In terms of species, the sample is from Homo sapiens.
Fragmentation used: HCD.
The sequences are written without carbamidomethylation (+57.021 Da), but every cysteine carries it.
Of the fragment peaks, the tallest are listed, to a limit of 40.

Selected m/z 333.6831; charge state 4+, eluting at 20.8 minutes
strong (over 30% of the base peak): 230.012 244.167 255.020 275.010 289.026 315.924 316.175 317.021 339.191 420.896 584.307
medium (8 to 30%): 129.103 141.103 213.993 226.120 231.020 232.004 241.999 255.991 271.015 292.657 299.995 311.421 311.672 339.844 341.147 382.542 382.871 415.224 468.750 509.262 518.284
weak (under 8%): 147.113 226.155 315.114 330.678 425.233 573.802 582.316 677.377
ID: APQVSHKPGGEPK [0.99]
Precursor mass error: +3.0 ppm; Intensity explained: 52%; Cleavages seen: 8 of 12; Source protein: Cytoplasmic dynein 1 heavy chain 1 (DYNC1H1, Q14204); Species: Homo sapiens; Observed mass: 1330.703 Da
Ion assignments:
ion	m/z
y12(3+)	420.896
y12(4+)	315.924
y12(4+)+i	316.175
y6	584.307
y2	244.167
y6(2+)	292.657
y1-H2O	129.103
y10(2+)	518.284
internal PGGE	341.147
y9(2+)	468.750
a2	141.103
internal PQVSHK	677.377
y11(2+)	582.316
y1	147.113
y11-NH3(2+)	573.802
y2-H2O	226.155
y8(2+)	425.233